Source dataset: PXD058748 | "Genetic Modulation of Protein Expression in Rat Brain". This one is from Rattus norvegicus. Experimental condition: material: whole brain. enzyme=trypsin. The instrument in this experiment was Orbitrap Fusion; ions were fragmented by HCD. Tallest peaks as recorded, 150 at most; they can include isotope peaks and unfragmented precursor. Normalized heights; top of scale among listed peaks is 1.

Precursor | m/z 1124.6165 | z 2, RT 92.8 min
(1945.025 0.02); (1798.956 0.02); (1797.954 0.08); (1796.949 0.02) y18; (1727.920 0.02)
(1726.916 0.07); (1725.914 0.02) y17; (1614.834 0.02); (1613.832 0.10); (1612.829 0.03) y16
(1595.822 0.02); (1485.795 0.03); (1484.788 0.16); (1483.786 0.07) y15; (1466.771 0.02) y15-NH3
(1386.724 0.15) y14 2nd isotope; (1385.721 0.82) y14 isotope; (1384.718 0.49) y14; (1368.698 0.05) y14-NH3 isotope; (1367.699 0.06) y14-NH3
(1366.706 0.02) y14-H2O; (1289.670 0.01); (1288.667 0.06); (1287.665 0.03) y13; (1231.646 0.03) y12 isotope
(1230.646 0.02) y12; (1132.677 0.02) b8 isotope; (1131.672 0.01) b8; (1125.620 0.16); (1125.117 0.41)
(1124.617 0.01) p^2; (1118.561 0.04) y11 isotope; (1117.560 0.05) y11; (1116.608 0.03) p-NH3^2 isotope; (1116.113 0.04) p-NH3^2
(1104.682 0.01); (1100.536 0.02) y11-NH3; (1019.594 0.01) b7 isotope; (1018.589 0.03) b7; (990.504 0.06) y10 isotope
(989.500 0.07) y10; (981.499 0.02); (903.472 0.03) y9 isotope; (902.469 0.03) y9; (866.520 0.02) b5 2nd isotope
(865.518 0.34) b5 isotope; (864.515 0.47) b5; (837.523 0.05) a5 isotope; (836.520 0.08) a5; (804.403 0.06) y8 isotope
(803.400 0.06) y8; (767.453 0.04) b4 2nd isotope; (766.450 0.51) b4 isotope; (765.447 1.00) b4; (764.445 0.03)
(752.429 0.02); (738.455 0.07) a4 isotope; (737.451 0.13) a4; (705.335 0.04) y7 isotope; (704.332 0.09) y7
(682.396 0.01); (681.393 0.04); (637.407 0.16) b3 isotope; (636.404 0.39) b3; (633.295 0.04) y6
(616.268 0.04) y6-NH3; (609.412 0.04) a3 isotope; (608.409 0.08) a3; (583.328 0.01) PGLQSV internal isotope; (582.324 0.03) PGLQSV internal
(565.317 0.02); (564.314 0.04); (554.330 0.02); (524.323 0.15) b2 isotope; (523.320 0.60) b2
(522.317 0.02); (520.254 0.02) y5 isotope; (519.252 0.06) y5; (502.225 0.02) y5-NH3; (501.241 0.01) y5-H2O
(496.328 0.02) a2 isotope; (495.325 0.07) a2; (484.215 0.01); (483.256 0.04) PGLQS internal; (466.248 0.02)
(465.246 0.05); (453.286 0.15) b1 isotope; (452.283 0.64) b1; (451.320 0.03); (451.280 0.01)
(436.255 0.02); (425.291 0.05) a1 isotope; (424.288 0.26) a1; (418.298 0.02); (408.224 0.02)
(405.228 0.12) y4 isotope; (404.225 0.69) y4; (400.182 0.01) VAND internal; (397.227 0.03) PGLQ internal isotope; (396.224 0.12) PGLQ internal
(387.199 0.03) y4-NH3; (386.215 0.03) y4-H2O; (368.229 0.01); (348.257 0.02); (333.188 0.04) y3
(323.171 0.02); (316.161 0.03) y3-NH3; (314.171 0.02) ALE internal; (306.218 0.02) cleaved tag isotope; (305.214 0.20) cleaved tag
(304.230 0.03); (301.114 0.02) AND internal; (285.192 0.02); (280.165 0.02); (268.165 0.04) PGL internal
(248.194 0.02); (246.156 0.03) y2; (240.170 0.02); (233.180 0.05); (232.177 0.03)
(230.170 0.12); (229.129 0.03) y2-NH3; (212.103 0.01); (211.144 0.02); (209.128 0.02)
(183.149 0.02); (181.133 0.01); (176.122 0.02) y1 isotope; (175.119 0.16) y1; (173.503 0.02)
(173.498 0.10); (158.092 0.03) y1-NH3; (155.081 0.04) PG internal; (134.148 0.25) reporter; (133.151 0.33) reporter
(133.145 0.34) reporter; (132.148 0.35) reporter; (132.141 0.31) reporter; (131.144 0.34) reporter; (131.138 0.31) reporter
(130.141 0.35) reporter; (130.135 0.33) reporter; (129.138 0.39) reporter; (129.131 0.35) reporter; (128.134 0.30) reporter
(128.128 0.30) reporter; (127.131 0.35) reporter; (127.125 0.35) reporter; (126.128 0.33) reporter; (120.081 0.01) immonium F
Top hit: (tmtpro)-FALEVPGLQSVVANDASAR
Estimated confidence: confident
Formula: C93[13C]7H163N25[15N]2O31; Monoisotopic mass: 2247.2184 Da; Error: +0.0 ppm; Matched intensity: 87%; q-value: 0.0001; Organism: Rattus norvegicus; Observed mass: 2247.218 Da; Order not shown by the fragments: none